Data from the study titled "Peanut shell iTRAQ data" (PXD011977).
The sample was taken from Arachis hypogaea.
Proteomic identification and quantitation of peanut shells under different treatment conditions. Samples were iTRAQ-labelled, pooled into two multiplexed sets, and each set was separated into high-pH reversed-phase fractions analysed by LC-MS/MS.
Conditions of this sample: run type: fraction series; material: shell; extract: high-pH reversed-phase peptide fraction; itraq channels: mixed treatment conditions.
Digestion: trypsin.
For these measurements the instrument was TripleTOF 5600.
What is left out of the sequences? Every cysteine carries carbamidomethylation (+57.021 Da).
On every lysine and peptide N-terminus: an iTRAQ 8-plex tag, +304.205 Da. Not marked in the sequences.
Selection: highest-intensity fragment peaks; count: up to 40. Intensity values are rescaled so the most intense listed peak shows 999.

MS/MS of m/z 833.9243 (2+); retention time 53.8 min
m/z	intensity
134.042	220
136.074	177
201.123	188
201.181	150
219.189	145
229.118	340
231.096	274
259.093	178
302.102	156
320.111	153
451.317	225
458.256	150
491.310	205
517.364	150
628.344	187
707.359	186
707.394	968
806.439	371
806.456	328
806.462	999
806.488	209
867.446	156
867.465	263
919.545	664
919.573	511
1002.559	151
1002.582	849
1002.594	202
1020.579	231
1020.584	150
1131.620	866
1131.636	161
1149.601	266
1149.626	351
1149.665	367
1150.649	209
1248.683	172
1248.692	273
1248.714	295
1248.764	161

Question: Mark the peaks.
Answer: {"y3": 320.111, "b2": 491.310, "b4": 707.394, "b5": 806.456, "b6": 919.545, "b7": 1020.584, "b8": 1149.626, "b9": 1248.692, "y3-H2O": 302.102, "b7-H2O": 1002.582, "b8-H2O": 1131.620, "internal VT": 201.123, "internal EV": 229.118, "internal TE": 231.096}

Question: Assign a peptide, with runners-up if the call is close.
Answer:
1. SVTDVITEVVEGD: 99%